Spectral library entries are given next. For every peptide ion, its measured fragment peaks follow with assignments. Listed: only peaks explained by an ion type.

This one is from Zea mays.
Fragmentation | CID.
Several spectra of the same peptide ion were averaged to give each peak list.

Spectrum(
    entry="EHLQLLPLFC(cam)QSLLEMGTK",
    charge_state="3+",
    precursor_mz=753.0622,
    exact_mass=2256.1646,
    ions=[(305.175,5.6,"y3"),(380.185,4.2,"b3"),(416.232,12.6,"b7++"),(436.215,11.7,"y4"),(472.775,7.0,"b8++"),(490.237,6.8,"b4-H2O"),(508.242,10.0,"b4"),(518.233,5.5,"int PLFC(cam)"),(546.308,9.3,"b9++"),(565.256,21.6,"y5"),(575.258,6.5,"y10-NH3++"),(583.771,18.3,"y10++"),(603.317,6.5,"b5-H2O"),(621.326,40.4,"b5"),(626.321,6.5,"b10++"),(646.291,9.3,"int PLFC(cam)Q"),(648.795,8.0,"y11-NH3++"),(657.305,15.2,"y11++"),(678.338,39.5,"y6"),(690.350,6.0,"b11++"),(706.414,6.6,"a6"),(716.399,10.1,"b6-H2O"),(724.862,9.0,"b12-H2O++"),(733.321,5.4,"int PLFC(cam)QS"),(733.865,10.7,"b12++"),(734.409,100.0,"b6"),(747.381,5.9,"prec-NH3+++"),(762.372,32.9,"y13++"),(781.401,7.0,"b13-H2O++"),(791.422,28.7,"y7"),(831.460,5.5,"b7"),(846.944,5.9,"b14++"),(860.442,3.3,"y8-H2O"),(878.452,56.0,"y8"),(926.531,4.8,"b8-H2O"),(944.543,49.7,"b8"),(988.505,3.7,"y9-H2O"),(989.487,8.7,"y9-NH3"),(1006.509,30.8,"y9"),(1091.609,19.6,"b9"),(1149.515,4.1,"y10-NH3"),(1166.539,20.8,"y10"),(1313.607,6.6,"y11")]
)
How sure: very strong

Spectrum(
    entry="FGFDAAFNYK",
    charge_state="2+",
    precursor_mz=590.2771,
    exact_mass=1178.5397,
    ions=[(310.170,12.1,"y2"),(352.157,8.3,"b3"),(391.155,6.7,"int GFDA"),(407.187,8.6,"y3-NH3"),(424.212,21.9,"y3"),(467.185,15.3,"b4"),(554.254,10.3,"y4-NH3"),(571.280,36.3,"y4"),(642.316,51.6,"y5"),(713.351,74.1,"y6"),(810.370,7.0,"y7-H2O"),(811.353,7.9,"y7-NH3"),(828.377,100.0,"y7"),(975.446,38.6,"y8"),(976.461,37.3,"y8 13C"),(1032.466,66.4,"y9")]
)
How sure: very strong

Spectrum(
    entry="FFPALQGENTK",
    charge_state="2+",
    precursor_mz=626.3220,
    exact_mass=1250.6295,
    ions=[(267.142,17.1,"a2"),(282.176,5.4,"int PAL"),(295.140,12.5,"b2"),(362.201,4.1,"y3"),(410.231,4.9,"int PALQ"),(435.227,7.0,"a4"),(463.224,5.0,"b4"),(479.245,100.0,"y9++"),(548.259,30.5,"y5"),(552.780,11.4,"y10++"),(596.298,5.9,"int PALQGE"),(658.305,3.7,"y6-H2O"),(659.290,8.7,"y6-NH3"),(676.315,31.3,"y6"),(789.399,43.4,"y7"),(843.404,4.6,"y8-NH3"),(860.435,39.2,"y8"),(939.476,4.7,"y9-H2O"),(940.469,5.3,"y9-H2O 13C"),(957.487,99.9,"y9")]
)
How sure: very strong

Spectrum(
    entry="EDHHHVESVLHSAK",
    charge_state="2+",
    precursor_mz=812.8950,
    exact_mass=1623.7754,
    ions=[(275.120,6.1,"int HH"),(305.175,11.1,"y3"),(382.128,12.8,"b3"),(442.232,16.4,"y4"),(491.191,10.4,"a4"),(501.175,6.4,"b4-H2O"),(519.186,23.0,"b4"),(555.315,14.0,"y5"),(622.322,14.6,"y11++"),(628.251,4.8,"a5"),(654.380,3.3,"y6"),(656.242,15.4,"b5"),(660.798,7.3,"b11++"),(661.298,7.7,"b11++ 13C"),(690.849,43.7,"y12++"),(695.311,6.1,"b12-H2O++"),(704.311,14.2,"b12++"),(730.825,10.9,"b13-H2O++"),(739.831,13.8,"b13++"),(741.415,9.2,"y7"),(748.361,8.6,"y13++"),(755.310,12.6,"b6"),(803.877,100.0,"prec-H2O++"),(870.458,14.9,"y8"),(884.351,6.7,"b7"),(969.525,18.5,"y9"),(971.384,3.6,"b8"),(1070.452,6.4,"b9"),(1106.580,22.7,"y10"),(1183.536,7.6,"b10"),(1320.601,5.0,"b11")]
)
How sure: very strong

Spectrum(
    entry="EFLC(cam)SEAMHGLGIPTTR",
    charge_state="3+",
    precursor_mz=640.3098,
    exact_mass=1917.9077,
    ions=[(249.120,12.5,"a2"),(277.113,12.8,"b2"),(372.185,10.4,"b3-H2O"),(390.197,6.8,"b3"),(448.142,4.6,"int C(cam)SEA"),(457.230,5.2,"y4-NH3"),(474.259,38.5,"y4"),(476.264,11.0,"y9++"),(510.572,15.0,"y14+++"),(541.784,6.5,"y10++"),(548.265,14.6,"y15+++"),(577.302,11.4,"y11++"),(597.286,7.1,"y16+++"),(632.820,5.8,"y12-H2O++"),(644.365,17.9,"y6"),(676.331,6.1,"y13-H2O++"),(685.339,73.9,"y13++"),(756.348,7.0,"y14-H2O++"),(756.844,8.6,"y14-NH3++"),(757.448,7.5,"y7"),(765.353,100.0,"y14++"),(812.892,3.5,"y15-H2O++"),(814.470,25.7,"y8"),(821.892,56.4,"y15++"),(951.522,11.5,"y9"),(1082.563,5.5,"y10")]
)
How sure: very strong